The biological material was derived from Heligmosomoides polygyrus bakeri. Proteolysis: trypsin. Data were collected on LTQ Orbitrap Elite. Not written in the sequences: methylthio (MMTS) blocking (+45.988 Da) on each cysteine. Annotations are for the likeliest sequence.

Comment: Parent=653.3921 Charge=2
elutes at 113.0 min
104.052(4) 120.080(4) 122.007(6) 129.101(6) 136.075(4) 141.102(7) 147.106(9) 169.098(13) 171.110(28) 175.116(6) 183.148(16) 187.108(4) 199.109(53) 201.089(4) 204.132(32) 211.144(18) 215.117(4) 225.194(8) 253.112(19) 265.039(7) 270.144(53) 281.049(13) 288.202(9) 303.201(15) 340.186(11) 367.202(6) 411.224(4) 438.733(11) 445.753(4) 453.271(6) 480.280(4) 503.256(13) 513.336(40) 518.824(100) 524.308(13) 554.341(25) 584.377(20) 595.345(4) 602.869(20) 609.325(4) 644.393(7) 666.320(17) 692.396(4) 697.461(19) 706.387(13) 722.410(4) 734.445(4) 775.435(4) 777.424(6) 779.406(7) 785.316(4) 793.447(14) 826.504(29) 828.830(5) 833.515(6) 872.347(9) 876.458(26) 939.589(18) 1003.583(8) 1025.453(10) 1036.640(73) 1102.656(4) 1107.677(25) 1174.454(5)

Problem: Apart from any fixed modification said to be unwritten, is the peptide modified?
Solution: No, none.

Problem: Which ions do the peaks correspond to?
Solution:
518.82  y(10)++
1036.64  y(10)
270.14  b(3)
199.11  b(2)
513.34  y(5)
204.13  y(2)
826.50  y(8)
171.11  a(2)
1107.68  y(11)
554.34  y(11)++
602.87  y(12)++
584.38  y(6)
697.46  y(7)
939.59  y(9)
211.14  int PL
183.15  int PL-CO
303.20  y(3)
793.45  b(8)
524.31  int PLELA
169.10  int PA
340.19  int PLE
1003.58  b(10)
141.10  int PA-CO
644.39  prec-H2O++
453.27  int PLEL
367.20  b(4)
129.10  y(1)-H2O
609.33  b(6)
411.22  int APLE
775.44  b(8)-H2O
187.11  y(2)-NH3
722.41  b(7)
1102.66  b(11)
480.28  b(5)

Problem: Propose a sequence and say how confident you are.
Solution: TPAPLELAPLVGK
Match confidence: 99%
Lower-ranked matches: none found